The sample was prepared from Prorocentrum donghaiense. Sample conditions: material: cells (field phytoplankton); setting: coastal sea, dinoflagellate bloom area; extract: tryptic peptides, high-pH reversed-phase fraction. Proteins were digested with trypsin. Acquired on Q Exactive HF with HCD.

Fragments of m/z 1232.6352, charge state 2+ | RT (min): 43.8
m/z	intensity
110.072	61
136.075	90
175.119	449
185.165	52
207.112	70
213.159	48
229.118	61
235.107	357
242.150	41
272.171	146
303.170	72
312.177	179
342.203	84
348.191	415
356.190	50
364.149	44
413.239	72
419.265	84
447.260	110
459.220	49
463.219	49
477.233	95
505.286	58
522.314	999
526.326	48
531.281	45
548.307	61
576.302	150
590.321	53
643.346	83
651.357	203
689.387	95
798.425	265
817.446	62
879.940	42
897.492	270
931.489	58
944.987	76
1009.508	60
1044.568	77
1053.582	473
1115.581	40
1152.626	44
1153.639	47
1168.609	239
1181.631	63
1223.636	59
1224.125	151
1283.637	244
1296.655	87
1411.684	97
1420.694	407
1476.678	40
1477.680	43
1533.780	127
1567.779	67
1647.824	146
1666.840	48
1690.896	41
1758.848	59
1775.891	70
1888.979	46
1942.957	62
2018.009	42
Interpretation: YALVELQNLHDDGVVFEPIHR
Confidence: 0.99
Alternative assignments: nothing close
Molecular formula: C112H170N30O33
Calculated mass: 2463.2547 Da
Precursor error: +0.5 ppm
Intensity explained: 89%
Measured neutral mass: 2463.256 Da
Identified fragments: imm(H) at 110.072; imm(Y) at 136.075; y1 at 175.119; internal LV-CO at 185.165; a2 at 207.112; internal LV at 213.159; internal VE at 229.118; b2 at 235.107; internal LQ at 242.150; y2 at 312.177; internal LVE at 342.203; b3 at 348.191; internal LQN at 356.190; internal ALVE at 413.239; a4 at 419.265; b4 at 447.260; y4-NH3 at 505.286; y4 at 522.314; a5 at 548.307; b5 at 576.302; y5 at 651.357; b6 at 689.387; y6 at 798.425; b7 at 817.446; y7 at 897.492; b8 at 931.489; y16++ at 944.987; y17++ at 1009.508; b9 at 1044.568; y9 at 1053.582; y19++ at 1115.581; a10 at 1153.639; y10 at 1168.609; b10 at 1181.631; p-H2O++ at 1223.636; p-NH3++ at 1224.125; y11 at 1283.637; b11 at 1296.655; b12 at 1411.684; y12 at 1420.694; y13 at 1533.780; b14 at 1567.779; y14 at 1647.824; b15 at 1666.840; y15-NH3 at 1758.848; y15 at 1775.891; y16 at 1888.979; b17 at 1942.957; y17 at 2018.009